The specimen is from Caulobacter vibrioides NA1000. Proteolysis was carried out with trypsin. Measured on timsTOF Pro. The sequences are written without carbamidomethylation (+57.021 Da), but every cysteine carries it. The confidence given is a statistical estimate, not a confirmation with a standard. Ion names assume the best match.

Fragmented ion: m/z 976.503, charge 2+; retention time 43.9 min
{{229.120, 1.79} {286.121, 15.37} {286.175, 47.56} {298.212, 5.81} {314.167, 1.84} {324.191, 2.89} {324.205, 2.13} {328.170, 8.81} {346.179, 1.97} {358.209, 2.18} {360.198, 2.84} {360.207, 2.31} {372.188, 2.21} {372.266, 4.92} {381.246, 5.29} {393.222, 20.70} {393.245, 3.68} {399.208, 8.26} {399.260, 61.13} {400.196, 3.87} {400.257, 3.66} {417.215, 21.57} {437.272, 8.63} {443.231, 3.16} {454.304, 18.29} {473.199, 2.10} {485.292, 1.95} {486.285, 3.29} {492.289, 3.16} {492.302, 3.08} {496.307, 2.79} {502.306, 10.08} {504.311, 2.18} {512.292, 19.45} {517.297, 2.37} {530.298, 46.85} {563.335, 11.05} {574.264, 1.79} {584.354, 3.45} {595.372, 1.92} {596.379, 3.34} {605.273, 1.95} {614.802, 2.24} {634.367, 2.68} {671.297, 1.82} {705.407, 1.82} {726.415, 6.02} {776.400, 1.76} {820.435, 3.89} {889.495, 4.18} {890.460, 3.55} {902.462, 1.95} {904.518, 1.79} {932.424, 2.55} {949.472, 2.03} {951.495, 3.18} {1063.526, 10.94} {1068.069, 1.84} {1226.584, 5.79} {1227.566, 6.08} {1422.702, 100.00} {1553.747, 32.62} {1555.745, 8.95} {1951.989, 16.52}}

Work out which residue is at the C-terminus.
Arginine, written R.

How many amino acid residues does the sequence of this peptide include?
Residues: 18.

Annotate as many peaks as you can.
y3 +FAR	393.222
y4 +V	492.289
y5 +A	563.335
y6 +A	634.367
y7 +A	705.407
y8 +D	820.435
y9 +E	949.472
y10 +N	1063.526
y11 +Y	1226.584
y13 +PV	1422.702
y14 +M	1553.747
y16 2+ +IL	890.460
b3 +TAI	286.175
b4 +L	399.260
b5 +M	530.298
b7 +PV	726.415
b8 +Y	889.495
y11-NH3 2+	605.273
b4-H2O	381.246
b5-H2O	512.292
a5	502.306
prec	1951.989
AIL internal	298.212
MPV internal	328.170

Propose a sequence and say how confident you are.
- TAILMPVYNEDAAAVFAR (prob. 0.99)

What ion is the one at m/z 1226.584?
The identity of the m/z 1226.584 peak is y11: the last 11 residues (YNEDAAAVFAR), charge 1+.